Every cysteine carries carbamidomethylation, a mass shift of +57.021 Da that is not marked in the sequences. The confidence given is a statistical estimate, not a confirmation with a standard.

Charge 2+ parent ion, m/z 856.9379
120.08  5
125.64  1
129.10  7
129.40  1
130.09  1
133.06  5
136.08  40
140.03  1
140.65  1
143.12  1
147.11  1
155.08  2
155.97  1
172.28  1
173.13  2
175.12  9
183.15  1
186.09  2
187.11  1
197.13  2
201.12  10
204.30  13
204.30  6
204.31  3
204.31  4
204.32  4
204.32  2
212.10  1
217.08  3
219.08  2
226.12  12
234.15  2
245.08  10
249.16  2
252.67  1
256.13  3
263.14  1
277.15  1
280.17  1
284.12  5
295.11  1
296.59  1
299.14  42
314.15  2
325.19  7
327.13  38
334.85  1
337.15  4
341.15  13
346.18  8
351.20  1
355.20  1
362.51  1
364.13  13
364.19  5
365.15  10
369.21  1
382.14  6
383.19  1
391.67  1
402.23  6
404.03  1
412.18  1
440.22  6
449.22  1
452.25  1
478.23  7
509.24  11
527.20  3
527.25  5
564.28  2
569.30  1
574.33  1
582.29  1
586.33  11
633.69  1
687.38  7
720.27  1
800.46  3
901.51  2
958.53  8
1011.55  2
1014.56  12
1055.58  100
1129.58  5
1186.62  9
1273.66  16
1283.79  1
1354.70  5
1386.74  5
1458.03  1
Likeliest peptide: YYLSMPGTITPQSVR, 99%
Modified residues: none | Theoretical neutral mass: 1711.8603 Da | Cleavages seen: 10 of 14 | Precursor neutral mass: 1711.861 Da | Specificity: one end was not made by the enzyme | Residues the ladder does not order: P11-V14
Assigned peaks: y1 175.12, y5 586.33, y6 687.38, y7 800.46, y8 901.51, y9 958.53, y10 1055.58, y11 1186.62, y12 1273.66, y13 1386.74, b2 327.13, b3 440.22, b4 527.25, y5-NH3 569.30, b4-H2O 509.24, a2 299.14, PG internal 155.08, LS-CO internal 173.13, SV internal 187.11, LS internal 201.12, SM internal 219.08, PQ internal 226.12, YL-CO internal 249.16, PGT internal 256.13, YL internal 277.15, YLS-H2O internal 346.18, YLS internal 364.19, PGTI internal 369.21, immonium Y 136.08

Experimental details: The protease used was trypsin. MS used: Q Exactive.